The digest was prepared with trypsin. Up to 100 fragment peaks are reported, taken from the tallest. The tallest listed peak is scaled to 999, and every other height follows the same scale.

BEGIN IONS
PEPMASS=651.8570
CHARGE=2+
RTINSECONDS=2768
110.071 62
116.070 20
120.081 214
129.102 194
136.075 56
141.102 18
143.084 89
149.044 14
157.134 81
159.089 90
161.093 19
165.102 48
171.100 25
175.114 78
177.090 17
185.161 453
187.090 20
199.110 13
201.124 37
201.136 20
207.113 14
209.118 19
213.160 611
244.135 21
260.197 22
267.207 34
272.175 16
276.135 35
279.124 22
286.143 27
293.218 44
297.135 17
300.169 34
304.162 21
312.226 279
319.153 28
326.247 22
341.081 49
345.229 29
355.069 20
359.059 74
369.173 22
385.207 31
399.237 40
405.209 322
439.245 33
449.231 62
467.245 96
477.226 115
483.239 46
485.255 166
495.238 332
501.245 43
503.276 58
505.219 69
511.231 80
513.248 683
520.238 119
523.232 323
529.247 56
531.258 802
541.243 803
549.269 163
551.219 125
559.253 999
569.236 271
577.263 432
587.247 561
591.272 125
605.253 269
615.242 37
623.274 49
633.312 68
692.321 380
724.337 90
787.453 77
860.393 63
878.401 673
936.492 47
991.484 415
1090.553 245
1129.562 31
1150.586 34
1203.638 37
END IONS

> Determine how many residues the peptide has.
The peptide has 11 residues.

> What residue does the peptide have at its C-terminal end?
The residue is arginine (R).

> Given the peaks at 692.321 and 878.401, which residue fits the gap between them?
Measured gap 186.080 versus residue mass 186.079: a match to tryptophan (W).

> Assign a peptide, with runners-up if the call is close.
VLVLWTAN(+0.98)TER (prob. 95%) / VIVLWTAN(+0.98)TER (prob. 5%)

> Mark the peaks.
imm(W) at 159.089, b2 at 213.160, y2 at 304.162, b3 at 312.226, internal-LVL at 326.247, internal-VLW at 399.237, y3 at 405.209, y4 at 520.238, y5 at 591.272, y6 at 692.321, y7-H2O at 860.393, y7 at 878.401, y8 at 991.484, y9 at 1090.553, y10 at 1203.638

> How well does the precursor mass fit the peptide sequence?
The calculated m/z is 651.8563, so the error is +1.1 ppm.